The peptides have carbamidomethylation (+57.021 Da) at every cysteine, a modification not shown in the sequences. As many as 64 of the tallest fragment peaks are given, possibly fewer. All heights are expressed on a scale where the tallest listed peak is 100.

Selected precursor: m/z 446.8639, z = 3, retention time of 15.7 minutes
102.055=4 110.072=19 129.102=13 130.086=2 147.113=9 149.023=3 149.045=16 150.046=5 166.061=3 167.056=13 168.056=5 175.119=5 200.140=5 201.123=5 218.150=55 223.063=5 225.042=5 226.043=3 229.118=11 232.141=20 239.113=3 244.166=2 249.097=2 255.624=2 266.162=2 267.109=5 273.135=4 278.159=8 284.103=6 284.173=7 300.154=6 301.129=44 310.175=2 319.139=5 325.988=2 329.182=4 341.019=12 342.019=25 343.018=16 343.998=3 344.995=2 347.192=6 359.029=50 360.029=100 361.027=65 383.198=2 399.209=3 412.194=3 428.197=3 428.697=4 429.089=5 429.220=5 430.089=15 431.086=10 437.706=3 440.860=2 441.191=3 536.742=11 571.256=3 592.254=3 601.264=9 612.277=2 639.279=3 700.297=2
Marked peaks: nothing assigned
Peptide call: not identified
Measured neutral mass: 1337.570 Da

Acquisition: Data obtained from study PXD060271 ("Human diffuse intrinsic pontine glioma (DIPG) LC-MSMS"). The sample was obtained from Homo sapiens. Proteins were subjected to digestion with trypsin. For these measurements the instrument was Q Exactive HF and fragmentation was done by HCD.